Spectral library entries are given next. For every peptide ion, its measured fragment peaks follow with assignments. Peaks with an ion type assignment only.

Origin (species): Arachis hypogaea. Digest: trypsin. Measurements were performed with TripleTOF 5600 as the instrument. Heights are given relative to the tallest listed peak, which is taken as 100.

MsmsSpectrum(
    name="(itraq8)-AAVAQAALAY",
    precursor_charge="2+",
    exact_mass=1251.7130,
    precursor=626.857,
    msms=[(136.077,83,"immonium Y"),(182.084,22,"y1"),(253.124,24,"y2"),(305.215,37,"tag ion"),(376.253,33,"b1"),(447.289,35,"b2"),(546.359,59,"b3"),(617.404,38,"b4"),(745.441,44,"b5"),(816.484,72,"b6"),(887.536,100,"b7")]
)
Probability: 0.99